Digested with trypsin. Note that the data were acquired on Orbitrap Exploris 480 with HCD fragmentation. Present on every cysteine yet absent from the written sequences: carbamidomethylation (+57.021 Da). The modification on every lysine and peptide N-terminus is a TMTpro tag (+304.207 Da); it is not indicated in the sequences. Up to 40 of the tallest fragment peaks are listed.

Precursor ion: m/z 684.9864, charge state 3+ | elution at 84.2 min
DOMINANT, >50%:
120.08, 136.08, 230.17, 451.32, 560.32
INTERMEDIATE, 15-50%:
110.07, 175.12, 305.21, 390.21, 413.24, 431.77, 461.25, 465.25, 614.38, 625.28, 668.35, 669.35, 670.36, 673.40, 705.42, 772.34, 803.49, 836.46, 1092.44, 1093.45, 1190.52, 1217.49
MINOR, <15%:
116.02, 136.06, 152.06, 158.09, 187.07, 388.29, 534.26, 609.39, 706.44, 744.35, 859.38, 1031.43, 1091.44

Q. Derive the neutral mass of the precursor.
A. Evaluating 3 × (m/z − 1.00728) gives 2051.937 Da.

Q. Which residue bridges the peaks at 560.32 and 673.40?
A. Observed difference: 113.08. Matching residue: leucine or isoleucine (L/I). Residue mass: 113.08.

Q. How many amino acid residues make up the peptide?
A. Its length is 16 residues.

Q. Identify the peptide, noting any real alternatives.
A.
  CCFSGDGEYIVAGSAR [very high]

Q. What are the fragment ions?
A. {"Imm-F": 120.08, "Imm-Y": 136.08, "y1-NH3": 158.09, "y1": 175.12, "internal GE": 187.07, "whole tag": 305.21, "y4": 390.21, "y5": 461.25, "b1": 465.25, "y6": 560.32, "b2": 625.28, "y7": 673.40, "a3": 744.35, "b3": 772.34, "y8": 836.46, "b4": 859.38, "b6": 1031.43, "b8": 1217.49}